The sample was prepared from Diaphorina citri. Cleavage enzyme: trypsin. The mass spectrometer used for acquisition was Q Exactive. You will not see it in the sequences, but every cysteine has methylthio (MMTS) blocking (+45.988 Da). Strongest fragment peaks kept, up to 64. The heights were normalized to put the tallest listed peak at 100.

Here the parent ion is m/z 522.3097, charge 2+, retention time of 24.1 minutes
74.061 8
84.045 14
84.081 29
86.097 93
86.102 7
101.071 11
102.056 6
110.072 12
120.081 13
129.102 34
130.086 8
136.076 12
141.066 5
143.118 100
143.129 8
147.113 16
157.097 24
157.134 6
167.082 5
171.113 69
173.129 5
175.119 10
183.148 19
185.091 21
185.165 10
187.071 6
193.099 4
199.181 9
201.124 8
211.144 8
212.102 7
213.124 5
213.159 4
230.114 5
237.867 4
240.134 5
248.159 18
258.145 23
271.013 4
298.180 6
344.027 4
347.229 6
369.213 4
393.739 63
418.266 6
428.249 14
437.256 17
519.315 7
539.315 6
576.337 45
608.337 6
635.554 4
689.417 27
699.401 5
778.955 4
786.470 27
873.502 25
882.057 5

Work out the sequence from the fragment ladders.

Precursor m/z = 522.3097, charge = 2+, neutral mass = 1042.605 Da.

From a start of water plus a proton (19.018), the y ions read from the C-terminal end:
y1 147.113: +128.095 = K
y2 248.159: +101.046 = T
y3 347.229: +99.070 = V
y4 418.266: +71.037 = A
y5 519.315: +101.049 = T
y6 576.337: +57.022 = G
y7 689.417: +113.080 = L/I
y8 786.470: +97.053 = P
y9 873.502: +87.032 = S
Gap from the last y ion to MH+: 170.11 = possibly A + V, or G + L/I (order not shown)

b series, read from the N-terminus, beginning at a proton (1.007):
b2 171.113: +170.106 = possibly A + V, or G + L/I (order not shown)
b3 258.145: +87.032 = S

These singly charged ions give only part of the sequence: (170.106 Da)SPLGTAVTK. Leu and Ile weigh the same, so both are written L.

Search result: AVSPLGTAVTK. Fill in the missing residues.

AV weighs 170.106, for the gap of 170.106.
The whole peptide comes to 1042.602 Da, against 1042.605 measured.

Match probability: 99%
Peak labels: a2 143.118, imm. L/I 86.097, b2 171.113, y8^2+ 393.739, y6 576.337, y1-H2O 129.102, imm. K-NH3 84.081, y7 689.417, y8 786.470, y9 873.502, int. SP-CO 157.097, b3 258.145, int. SP 185.091, int. PL-CO 183.148, y2 248.159, y9^2+ 437.256, y1 147.113, y9-H2O^2+ 428.249, int. VT 201.124, y1-NH3 130.086, imm. T 74.061, int. PL 211.144, y5 519.315, int. GTA-H2O 212.102, y3 347.229, b7-H2O 608.337, y4 418.266, int. PLGTAV 539.315, int. VT-CO 173.129, b3-H2O 240.134, int. GTA 230.114, int. SP-H2O 167.082, int. PLGT 369.213